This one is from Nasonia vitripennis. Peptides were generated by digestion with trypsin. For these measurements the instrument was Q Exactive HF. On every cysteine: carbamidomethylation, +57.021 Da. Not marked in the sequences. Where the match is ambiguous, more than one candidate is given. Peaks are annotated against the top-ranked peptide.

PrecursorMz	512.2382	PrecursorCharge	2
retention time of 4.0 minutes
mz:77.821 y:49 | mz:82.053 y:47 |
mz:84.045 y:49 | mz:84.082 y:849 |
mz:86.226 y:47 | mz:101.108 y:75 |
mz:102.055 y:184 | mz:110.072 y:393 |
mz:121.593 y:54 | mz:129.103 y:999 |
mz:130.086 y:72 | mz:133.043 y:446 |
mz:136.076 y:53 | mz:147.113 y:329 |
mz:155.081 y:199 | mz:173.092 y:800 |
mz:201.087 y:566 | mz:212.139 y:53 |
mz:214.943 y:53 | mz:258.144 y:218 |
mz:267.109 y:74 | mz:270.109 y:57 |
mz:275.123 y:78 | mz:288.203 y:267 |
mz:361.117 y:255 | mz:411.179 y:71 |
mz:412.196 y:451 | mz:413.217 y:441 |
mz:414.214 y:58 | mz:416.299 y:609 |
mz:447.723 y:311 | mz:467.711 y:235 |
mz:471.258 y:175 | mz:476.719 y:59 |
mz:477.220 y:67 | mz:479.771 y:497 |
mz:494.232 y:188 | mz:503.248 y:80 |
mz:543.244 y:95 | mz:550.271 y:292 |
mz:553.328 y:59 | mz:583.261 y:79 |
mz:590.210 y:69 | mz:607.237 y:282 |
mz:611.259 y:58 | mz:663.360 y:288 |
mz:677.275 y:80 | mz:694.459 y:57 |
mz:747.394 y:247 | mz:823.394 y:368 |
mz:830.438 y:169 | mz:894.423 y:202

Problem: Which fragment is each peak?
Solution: Imm-E-H2O 84.045; Imm-K-NH3 84.082; Imm-K 101.108; Imm-E 102.055; Imm-H 110.072; y1-H2O 129.103; y1-NH3 130.086; Imm-C(cam) 133.043; y1 147.113; a2 173.092; b2 201.087; y2-H2O 258.144; int HE 267.109; int HH 275.123; b3 361.117; int CLH 411.179; y6^2 412.196; y3 413.217; y7-H2O^2 467.711; y7^2 476.719; y7^2 isotope 477.220; y4 550.271; b5 611.259; y5 663.360; y6 823.394

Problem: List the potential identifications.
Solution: AECLHHEK 0.99

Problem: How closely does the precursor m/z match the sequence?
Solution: Calculated m/z 512.2375 implies an error of +1.4 ppm.

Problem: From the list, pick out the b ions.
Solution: b2, b3 and b5.

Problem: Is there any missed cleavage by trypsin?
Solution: None present.